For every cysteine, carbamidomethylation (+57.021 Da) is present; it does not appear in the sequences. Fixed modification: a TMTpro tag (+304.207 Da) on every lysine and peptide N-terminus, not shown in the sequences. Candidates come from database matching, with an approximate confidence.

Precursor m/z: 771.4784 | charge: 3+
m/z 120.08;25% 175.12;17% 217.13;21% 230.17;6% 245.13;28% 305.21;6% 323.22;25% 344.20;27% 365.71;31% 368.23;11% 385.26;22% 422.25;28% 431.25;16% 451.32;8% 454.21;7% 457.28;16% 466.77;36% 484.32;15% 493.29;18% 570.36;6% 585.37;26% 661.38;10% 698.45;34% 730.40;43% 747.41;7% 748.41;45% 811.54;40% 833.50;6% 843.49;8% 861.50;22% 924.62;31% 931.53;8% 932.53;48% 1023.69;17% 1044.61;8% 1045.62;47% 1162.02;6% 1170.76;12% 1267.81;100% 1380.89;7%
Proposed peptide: STPASLALPFVLILTVPLR
Confidence: confident, 99%
PTMs: only the fixed ones | Monoisotopic mass: 2311.4204 Da | Error: -3.0 ppm | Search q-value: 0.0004 | Protein match: Band 3 anion transport protein (SLC4A1, P02730) | Species: Homo sapiens
Marked peaks: 175.12 -> y1, 385.26 -> y3, 484.32 -> y4, 585.37 -> y5, 698.45 -> y6, 811.54 -> y7, 924.62 -> y8, 1023.69 -> y9, 1170.76 -> y10, 1267.81 -> y11, 1380.89 -> y12, 493.29 -> b2, 661.38 -> b4, 748.41 -> b5, 861.50 -> b6, 932.53 -> b7, 1045.62 -> b8, 368.23 -> y3-17, 730.40 -> b5-18, 843.49 -> b6-18, 833.50 -> a6, 217.13 -> internal PF-28, 245.13 -> internal PF, 344.20 -> internal PFV, 457.28 -> internal LPFV, 570.36 -> internal PFVLI, 120.08 -> F immonium, 305.21 -> intact tag

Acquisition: The sample is from Homo sapiens. Protein cleavage by trypsin. Recorded with HCD fragmentation (instrument: Orbitrap Exploris 480).